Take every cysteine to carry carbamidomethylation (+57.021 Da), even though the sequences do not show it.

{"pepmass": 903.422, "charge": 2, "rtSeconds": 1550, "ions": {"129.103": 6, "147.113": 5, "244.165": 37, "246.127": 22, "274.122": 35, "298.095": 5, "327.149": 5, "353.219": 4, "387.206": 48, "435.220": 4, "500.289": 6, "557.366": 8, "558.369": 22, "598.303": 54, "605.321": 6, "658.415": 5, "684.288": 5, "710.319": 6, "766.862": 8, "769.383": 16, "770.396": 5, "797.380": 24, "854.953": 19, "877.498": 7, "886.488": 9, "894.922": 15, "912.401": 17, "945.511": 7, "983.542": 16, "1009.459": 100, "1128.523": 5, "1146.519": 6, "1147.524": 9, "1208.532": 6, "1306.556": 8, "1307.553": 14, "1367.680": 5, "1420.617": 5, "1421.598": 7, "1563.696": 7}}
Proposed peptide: CLLLCHPGPCPPCPK [99%]
Formula: C77H124N22O20S4
Calculated mass: 1804.8245 Da
Explained intensity: 70%
Neutral mass: 1804.829 Da
Peak labels: 129.103 y1-18, 147.113 y1, 244.165 y2, 246.127 a2, 274.122 b2, 298.095 internal-CH, 387.206 b3, 500.289 b4, 598.303 y5, 710.319 y12^2, 766.862 y13^2, 769.383 a6, 797.380 b6, 912.401 y8, 1009.459 y9, 1146.519 y10, 1147.524 y10 13C, 1208.532 b10, 1306.556 y11

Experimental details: In terms of species, the sample is from Homo sapiens. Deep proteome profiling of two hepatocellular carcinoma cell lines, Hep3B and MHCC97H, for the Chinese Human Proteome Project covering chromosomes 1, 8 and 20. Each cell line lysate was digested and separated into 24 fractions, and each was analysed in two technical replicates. Fragmentation was done with HCD.